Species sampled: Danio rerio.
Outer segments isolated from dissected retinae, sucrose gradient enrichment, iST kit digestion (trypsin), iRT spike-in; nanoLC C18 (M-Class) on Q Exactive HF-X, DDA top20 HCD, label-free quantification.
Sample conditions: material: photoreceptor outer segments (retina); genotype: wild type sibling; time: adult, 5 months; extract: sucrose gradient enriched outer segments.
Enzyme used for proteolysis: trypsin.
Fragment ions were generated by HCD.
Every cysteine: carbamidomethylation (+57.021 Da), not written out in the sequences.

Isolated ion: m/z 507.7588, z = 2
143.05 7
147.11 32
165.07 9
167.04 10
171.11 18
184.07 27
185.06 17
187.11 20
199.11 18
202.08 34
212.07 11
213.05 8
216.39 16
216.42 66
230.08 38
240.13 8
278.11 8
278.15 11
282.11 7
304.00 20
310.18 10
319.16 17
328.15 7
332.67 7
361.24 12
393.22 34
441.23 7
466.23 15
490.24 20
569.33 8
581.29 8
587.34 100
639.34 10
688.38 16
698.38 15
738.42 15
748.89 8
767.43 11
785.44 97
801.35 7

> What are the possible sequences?
NDPTPETLK [very high]

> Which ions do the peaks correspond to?
147.11 is y1+, 171.11 is internal PT-CO, 199.11 is internal PT, 202.08 is a2+, 212.07 is b2-H2O+, 213.05 is b2-NH3+, 230.08 is b2+, 328.15 is internal TPE, 361.24 is y3+, 393.22 is y7++, 441.23 is internal PETL, 569.33 is y5-H2O+, 587.34 is y5+, 639.34 is internal PTPETL, 688.38 is y6+, 767.43 is y7-H2O+, 785.44 is y7+

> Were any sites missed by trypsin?
It has none.